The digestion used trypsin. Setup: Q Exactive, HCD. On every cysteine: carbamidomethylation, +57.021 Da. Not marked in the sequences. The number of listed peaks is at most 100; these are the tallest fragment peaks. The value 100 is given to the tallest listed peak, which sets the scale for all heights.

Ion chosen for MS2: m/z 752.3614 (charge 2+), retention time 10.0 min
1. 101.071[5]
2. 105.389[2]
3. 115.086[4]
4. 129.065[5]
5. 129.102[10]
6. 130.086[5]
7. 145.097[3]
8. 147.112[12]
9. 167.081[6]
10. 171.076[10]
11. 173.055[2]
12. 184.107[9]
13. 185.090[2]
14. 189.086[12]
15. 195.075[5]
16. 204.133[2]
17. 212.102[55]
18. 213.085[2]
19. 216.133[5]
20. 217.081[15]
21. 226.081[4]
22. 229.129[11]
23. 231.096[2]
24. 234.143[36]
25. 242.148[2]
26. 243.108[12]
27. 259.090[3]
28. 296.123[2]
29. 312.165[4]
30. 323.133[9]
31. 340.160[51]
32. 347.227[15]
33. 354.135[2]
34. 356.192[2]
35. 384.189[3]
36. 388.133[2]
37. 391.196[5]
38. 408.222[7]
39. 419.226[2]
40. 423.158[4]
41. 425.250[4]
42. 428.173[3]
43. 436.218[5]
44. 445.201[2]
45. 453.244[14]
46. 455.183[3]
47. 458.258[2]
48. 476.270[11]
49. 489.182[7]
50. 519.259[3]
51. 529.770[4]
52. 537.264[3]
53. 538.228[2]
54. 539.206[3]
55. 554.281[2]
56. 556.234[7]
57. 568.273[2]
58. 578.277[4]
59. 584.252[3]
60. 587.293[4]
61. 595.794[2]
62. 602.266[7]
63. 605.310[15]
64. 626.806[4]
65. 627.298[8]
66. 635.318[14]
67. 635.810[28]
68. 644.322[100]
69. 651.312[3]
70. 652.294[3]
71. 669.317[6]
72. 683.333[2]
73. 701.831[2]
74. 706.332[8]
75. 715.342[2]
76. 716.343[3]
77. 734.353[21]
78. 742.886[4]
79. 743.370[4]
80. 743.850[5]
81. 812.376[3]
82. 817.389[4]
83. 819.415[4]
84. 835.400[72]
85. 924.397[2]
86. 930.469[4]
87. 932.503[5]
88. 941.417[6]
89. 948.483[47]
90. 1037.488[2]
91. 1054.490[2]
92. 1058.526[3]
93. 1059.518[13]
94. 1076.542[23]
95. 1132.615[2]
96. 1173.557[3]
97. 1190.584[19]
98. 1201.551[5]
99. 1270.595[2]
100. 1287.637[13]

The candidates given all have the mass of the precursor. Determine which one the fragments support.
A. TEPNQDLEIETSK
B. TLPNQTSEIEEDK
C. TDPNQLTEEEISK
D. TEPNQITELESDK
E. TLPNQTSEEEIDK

Candidate C.

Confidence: 99%
Identified fragments: y1 (147.112), y2 (234.143), y3 (347.227), y4 (476.270), y5 (605.310), y6 (734.353), y7 (835.400), y8 (948.483), y9 (1076.542), y10 (1190.584), y10++ (595.794), y11 (1287.637), y11++ (644.322), y12++ (701.831), b2 (217.081), b4 (428.173), b5 (556.234), b6 (669.317), y1-H2O (129.102), y1-NH3 (130.086), y2-H2O (216.133), y4-H2O (458.258), y6-H2O (716.343), y7-H2O (817.389), y8-H2O (930.469), y9-H2O (1058.526), y9-NH3 (1059.518), y9-H2O++ (529.770), y10-NH3 (1173.557), y11-H2O++ (635.318), y11-NH3++ (635.810), b3-H2O (296.123), b5-H2O (538.228), b5-NH3 (539.206), b6-H2O (651.312), b6-NH3 (652.294), a2 (189.086), precursor-NH3++ (743.850), internal PN-CO (184.107), internal DP-CO (185.090), internal PN (212.102), internal DP (213.085), internal TE (231.096), internal QL (242.148), internal NQ (243.108), internal EE (259.090), internal PNQ (340.160), internal NQL (356.192), internal EEE (388.133), internal PNQL (453.244), internal DPNQ (455.183), internal TEEE (489.182), internal PNQLTE (683.333), imm(Q) (101.071)